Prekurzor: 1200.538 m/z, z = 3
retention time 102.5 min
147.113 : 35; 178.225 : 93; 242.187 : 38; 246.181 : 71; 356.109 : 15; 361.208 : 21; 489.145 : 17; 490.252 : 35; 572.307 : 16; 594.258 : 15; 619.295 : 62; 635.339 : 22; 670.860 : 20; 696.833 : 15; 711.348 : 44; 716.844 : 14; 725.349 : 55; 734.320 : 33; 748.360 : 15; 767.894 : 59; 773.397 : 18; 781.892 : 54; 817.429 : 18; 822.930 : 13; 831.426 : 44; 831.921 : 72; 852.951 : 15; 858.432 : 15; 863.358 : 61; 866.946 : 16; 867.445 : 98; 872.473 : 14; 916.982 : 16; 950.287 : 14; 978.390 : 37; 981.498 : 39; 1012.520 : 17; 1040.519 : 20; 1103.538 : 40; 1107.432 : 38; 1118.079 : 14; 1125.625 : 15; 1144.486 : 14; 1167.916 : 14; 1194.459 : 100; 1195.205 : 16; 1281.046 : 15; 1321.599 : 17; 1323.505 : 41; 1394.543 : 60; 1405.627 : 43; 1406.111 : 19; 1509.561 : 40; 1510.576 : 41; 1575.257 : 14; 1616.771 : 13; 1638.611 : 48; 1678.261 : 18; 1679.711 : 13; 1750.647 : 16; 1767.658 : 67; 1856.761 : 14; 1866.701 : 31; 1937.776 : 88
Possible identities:
#1 LKC[Methylthio]GSGPVHISGQHLVAVEEDAESEDEDEEDVK isolated at M+3 (65%)
#2 LKC[Methylthio]GSGPVHISGQ[Deamidated]HLVAVEEDAESEDEDEEDVK isolated at M+2 (35%)
The 1 Da shift has two readings: isotope or deamidation.
Taxon: Mus musculus
Neutral mass: 3598.592 Da (M+3 peak)
Fragment ions under the best match: y10 = 1194.459, y17 = 1937.776, y2 = 246.181, y15 = 1767.658, y5 = 619.295, y7 = 863.358, y12 = 1394.543, y14 = 1638.611, y13 iso1 = 1510.576, y11 = 1323.505, y13 = 1509.561, b2 = 242.187, y9 = 1107.432, y8 = 978.390, y1 = 147.113, y4 = 490.252, y6 = 734.320, y3 = 361.208, int. EDED = 489.145

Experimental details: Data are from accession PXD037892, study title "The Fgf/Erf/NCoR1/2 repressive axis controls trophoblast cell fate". Species of origin: Mus musculus. Recorded for this sample: strain: TSGFP trophoblast stem cell line; material: trophoblast stem cells; genotype: Tbl1x-3xFlag overexpression; treatment: PD0325901; dose: 3 µM; extract: anti-FLAG co-immunoprecipitation of nuclear extract, on-bead digest; method: Orbitrap Fusion Lumos. enzyme=trypsin. Fragmentation = HCD.